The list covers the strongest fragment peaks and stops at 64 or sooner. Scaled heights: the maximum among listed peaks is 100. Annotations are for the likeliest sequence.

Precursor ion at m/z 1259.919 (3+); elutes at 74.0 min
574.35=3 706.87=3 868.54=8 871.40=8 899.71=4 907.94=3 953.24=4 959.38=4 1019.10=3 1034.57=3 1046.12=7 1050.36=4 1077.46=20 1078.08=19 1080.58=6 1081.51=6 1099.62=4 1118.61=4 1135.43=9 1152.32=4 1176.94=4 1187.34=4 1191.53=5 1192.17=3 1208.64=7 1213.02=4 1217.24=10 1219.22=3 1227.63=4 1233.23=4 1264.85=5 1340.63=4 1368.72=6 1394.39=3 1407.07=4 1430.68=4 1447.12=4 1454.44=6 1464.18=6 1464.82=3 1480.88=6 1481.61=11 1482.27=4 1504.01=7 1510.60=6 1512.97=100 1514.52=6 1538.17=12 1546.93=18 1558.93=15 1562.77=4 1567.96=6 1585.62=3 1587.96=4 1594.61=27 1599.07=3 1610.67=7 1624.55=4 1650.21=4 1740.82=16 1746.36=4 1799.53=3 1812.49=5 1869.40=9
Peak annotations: y7 868.54, y9 +PD 1080.58, y10 +K 1208.64, y18^2+ 1077.46, y19^2+ +D 1135.43, y25^2+ 1464.18, y26^2+ +P 1512.97, y27^2+ +Y 1594.61, b5-NH3 574.35
Matches:
- LAYNEYPDDSLDLDPSM(ox)LDSIWKPDLFFANEK (probable)
Modified residues: oxidation on M17
Formula: C172H249N37O57S
Calculated mass: 3776.7444 Da
Bonds covered: 8 of 31
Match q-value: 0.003
Stretches of unproven order: L1-E5, D8-L13, P15-W22, P24-D25, L26-K32

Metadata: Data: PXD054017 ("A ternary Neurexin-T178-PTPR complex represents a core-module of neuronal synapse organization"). The study's record names Mus musculus and Rattus norvegicus. Recorded for this sample: material: brain membrane fraction; treatment: affinity purification with anti-NRX1-3; method: Orbitrap Elite, CID top10. The protease here was trypsin. Fragment m/z values are accurate only to about 0.5.